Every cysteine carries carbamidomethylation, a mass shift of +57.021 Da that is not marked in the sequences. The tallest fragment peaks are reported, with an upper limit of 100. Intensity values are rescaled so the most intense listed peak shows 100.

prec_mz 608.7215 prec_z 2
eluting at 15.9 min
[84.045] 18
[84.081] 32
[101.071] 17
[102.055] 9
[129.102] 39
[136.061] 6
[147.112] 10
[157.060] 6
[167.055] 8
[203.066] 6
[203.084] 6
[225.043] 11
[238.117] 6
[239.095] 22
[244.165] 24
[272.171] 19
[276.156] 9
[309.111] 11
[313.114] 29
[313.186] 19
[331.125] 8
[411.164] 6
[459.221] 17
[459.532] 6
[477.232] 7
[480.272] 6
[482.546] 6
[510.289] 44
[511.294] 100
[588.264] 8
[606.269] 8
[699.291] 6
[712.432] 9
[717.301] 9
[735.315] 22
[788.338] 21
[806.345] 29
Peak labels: 84.045 is imm. E-H2O, 84.081 is imm. K-NH3, 101.071 is imm. Q, 102.055 is imm. E, 129.102 is y1-H2O+, 147.112 is y1+, 276.156 is y2+, 313.114 is b3-H3PO4+, 331.125 is int. EGGS, 459.221 is y5-H2O+, 477.232 is y5+, 588.264 is y6-H2O+, 606.269 is y6+, 717.301 is y7-H2O+, 735.315 is y7+, 788.338 is y8-H2O+, 806.345 is y8+
First choice: S[+79.9663]DQAEEGGSEK (75%); alternatively SDQAEEGGS[+79.9663]EK (20%)
The site of the modification is ambiguous.
Neutral mass: 1215.428 Da

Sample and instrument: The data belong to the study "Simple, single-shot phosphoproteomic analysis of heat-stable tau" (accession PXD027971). Organisms in this study: Macaca mulatta and Rattus norvegicus. Sample conditions: material: dorsolateral prefrontal cortex; time: 28.6 years of age; age group: aged; extract: heat-stable fraction, TiO2 phosphopeptide enrichment. Digestion enzyme: trypsin. Data were collected on Q Exactive.